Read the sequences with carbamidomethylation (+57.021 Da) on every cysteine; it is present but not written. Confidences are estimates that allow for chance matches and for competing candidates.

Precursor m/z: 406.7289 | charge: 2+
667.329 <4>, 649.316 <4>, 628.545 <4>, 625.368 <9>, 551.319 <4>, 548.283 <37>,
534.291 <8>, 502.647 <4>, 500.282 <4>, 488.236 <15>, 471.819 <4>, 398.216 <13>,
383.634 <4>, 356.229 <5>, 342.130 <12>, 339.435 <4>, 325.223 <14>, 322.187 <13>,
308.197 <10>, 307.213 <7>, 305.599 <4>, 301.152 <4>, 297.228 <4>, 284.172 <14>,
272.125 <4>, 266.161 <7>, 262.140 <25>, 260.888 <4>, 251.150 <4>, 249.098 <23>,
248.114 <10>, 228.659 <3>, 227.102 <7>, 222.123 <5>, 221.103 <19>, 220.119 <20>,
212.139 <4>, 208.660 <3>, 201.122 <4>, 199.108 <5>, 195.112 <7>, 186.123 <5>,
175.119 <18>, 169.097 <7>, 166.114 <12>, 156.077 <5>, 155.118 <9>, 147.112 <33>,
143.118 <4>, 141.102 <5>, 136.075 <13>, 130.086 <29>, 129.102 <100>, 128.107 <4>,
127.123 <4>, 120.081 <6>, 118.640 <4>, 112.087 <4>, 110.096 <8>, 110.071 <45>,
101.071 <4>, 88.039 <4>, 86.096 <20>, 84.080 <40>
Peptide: [Delta:H(2)C(2)]-KGIPEDK
How sure: likely, 75%
Alternative assignments: anything else [long shot, 25%]
Interpreted peaks:
667.329 <4> = ?, 649.316 <4> = b6-NH3, 628.545 <4> = ?, 625.368 <9> = ?, 551.319 <4> = b5, 548.283 <37> = ?,
534.291 <8> = b5-NH3, 502.647 <4> = ?, 500.282 <4> = ?, 488.236 <15> = y4, 471.819 <4> = ?, 398.216 <13> = prec-NH3 2+,
383.634 <4> = ?, 356.229 <5> = ?, 342.130 <12> = PED internal, 339.435 <4> = ?, 325.223 <14> = b3, 322.187 <13> = ?,
308.197 <10> = b3-NH3, 307.213 <7> = b3-H2O, 305.599 <4> = ?, 301.152 <4> = ?, 297.228 <4> = a3, 284.172 <14> = ?,
272.125 <4> = ?, 266.161 <7> = ?, 262.140 <25> = y2, 260.888 <4> = ?, 251.150 <4> = ?, 249.098 <23> = ?,
248.114 <10> = ?, 228.659 <3> = ?, 227.102 <7> = ?, 222.123 <5> = ?, 221.103 <19> = ?, 220.119 <20> = ?,
212.139 <4> = b2, 208.660 <3> = ?, 201.122 <4> = ?, 199.108 <5> = ?, 195.112 <7> = b2-NH3, 186.123 <5> = ?,
175.119 <18> = ?, 169.097 <7> = ?, 166.114 <12> = ?, 156.077 <5> = ?, 155.118 <9> = b1, 147.112 <33> = y1,
143.118 <4> = ?, 141.102 <5> = ?, 136.075 <13> = ?, 130.086 <29> = y1-NH3, 129.102 <100> = y1-H2O, 128.107 <4> = ?,
127.123 <4> = a1, 120.081 <6> = ?, 118.640 <4> = ?, 112.087 <4> = ?, 110.096 <8> = ?, 110.071 <45> = ?,
101.071 <4> = ?, 88.039 <4> = imm(D), 86.096 <20> = imm(L/I), 84.080 <40> = imm(K-NH3)

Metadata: Material from Prevotella intermedia ATCC 25611 = DSM 20706 was analysed. Protease for the digest: trypsin. Instrument | Orbitrap Fusion Lumos.